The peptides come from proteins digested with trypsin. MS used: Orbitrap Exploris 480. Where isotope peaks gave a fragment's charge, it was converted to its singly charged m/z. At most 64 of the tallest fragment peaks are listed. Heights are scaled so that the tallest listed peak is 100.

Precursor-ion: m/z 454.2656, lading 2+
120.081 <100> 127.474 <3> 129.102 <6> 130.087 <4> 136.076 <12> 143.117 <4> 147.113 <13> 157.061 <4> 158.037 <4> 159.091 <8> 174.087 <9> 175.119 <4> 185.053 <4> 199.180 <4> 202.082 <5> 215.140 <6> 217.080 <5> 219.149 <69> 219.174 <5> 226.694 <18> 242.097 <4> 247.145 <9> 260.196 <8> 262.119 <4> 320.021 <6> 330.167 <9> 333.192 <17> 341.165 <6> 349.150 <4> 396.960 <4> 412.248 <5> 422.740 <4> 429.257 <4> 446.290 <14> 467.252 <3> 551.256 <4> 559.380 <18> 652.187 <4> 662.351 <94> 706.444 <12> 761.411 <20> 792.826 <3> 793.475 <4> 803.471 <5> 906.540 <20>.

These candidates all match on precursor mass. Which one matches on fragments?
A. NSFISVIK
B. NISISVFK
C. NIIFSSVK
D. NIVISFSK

A
Matches among the b and y ions: 9 for A, 3 for B, 4 for C and 3 for D.

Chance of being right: 99%
Peak labels:
- imm(F), 120.081
- y1-H2O, 129.102
- y1-NH3, 130.087
- y1, 147.113
- a2, 174.087
- b2-NH3, 185.053
- b2, 202.082
- y4-NH3++, 215.140
- y2, 260.196
- b3, 349.150
- y4, 446.290
- y5, 559.380
- y6, 706.444
- b7, 761.411
- y7, 793.475